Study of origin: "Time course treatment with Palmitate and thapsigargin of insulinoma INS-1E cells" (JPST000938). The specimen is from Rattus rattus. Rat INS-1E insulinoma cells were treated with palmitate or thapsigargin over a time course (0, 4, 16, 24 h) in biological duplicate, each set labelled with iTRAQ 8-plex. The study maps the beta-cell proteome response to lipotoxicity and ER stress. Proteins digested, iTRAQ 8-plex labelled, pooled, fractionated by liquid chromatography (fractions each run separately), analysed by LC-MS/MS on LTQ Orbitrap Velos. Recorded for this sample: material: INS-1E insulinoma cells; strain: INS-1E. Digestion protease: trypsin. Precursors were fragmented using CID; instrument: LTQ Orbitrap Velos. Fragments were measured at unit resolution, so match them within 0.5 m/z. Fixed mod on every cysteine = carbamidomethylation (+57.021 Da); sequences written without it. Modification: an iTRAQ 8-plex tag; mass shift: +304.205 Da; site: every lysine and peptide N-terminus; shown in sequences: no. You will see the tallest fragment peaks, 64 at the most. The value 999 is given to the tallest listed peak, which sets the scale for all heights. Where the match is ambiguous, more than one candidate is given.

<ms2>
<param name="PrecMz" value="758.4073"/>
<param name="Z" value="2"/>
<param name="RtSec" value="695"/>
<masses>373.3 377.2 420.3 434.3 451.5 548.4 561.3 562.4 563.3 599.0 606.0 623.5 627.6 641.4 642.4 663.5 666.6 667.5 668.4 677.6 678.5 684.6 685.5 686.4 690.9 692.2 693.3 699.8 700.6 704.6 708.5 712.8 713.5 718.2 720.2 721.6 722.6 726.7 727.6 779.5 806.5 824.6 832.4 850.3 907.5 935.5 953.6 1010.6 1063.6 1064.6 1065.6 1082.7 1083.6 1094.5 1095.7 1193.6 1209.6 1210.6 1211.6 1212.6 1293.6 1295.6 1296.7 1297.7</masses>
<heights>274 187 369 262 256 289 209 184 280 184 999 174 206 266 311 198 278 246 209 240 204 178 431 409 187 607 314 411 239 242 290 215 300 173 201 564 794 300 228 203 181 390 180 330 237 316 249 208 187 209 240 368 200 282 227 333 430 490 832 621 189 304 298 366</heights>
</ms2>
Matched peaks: b3+ (692.2); y6+ (824.6); y8+ (1082.7); b5+ (850.3); b3+ isotope (693.3); b2+ (563.3); y4+ (666.6); b1+ (434.3); y1+ (451.5); y7+ (953.6); b8+ or y8-NH3+ (1065.6); b6+ (907.5); y8-H2O+ (1064.6); b4+ (779.5); y8+ isotope (1083.6); y6-H2O+ (806.5); b5-H2O+ (832.4)
Plausible peptides:
1. EEESAGGTK | 0.99
Formula: C49[13C]14H106N16[15N]2O24
Theoretical neutral mass: 1514.8038 Da
Error: -2.5 ppm
Explained intensity: 24%
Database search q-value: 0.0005
Observed mass: 1514.800 Da